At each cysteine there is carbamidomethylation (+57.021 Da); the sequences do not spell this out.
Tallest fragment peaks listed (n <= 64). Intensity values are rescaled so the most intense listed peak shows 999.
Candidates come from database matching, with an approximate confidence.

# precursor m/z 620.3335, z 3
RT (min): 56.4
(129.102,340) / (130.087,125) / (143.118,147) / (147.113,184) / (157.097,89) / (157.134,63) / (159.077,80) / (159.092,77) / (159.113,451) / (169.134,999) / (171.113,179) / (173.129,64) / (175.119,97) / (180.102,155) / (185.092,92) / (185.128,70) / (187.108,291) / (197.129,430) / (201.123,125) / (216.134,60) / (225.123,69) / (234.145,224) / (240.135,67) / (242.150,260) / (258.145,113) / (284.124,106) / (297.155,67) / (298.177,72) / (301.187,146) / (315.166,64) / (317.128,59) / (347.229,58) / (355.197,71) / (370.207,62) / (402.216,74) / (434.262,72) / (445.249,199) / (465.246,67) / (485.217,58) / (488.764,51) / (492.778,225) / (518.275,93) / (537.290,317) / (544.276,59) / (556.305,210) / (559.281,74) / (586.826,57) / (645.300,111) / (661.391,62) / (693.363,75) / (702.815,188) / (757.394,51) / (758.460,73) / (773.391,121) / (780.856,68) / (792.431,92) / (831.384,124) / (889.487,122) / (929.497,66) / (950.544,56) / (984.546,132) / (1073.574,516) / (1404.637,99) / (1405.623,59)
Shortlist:
- SVAGMGIAVPSPVHPSAPGK, 99%
Modifications: none | Chemical formula: C82H135N23O24S | Share of listed intensity explained: 44% | Backbone bonds with an ion: 12 of 19 | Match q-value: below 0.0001 | Protein's organism: Myxococcus xanthus | Measured neutral mass: 1857.979 Da | Residues whose order the peaks leave open: S1-V2, M5-A8, P15-A17, P18-G19
Matched peaks: [(129.10, "y1-H2O"), (130.09, "y1-NH3"), (147.11, "y1"), (159.11, "a2"), (187.11, "b2"), (240.14, "b3-H2O"), (242.15, "GIA internal"), (258.15, "b3"), (297.16, "b4-H2O"), (301.19, "y3"), (315.17, "b4"), (317.13, "AGMG internal"), (355.20, "y4-NH3"), (445.25, "y9 2+"), (485.22, "b6-H2O"), (488.76, "y10 2+"), (518.28, "PSPVH internal"), (537.29, "y11 2+"), (556.31, "y6"), (586.83, "y12 2+"), (693.36, "y7"), (792.43, "y8"), (889.49, "y9"), (1073.57, "y11")]

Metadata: The sample was sourced from Myxococcus xanthus DK 1622. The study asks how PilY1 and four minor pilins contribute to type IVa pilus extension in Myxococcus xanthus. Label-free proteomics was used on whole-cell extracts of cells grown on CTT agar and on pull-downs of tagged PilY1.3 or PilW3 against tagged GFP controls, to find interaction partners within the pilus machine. Sample conditions: strain: DK1622 derivative. Digestion of the proteins employed trypsin. Note that the instrument was Q Exactive.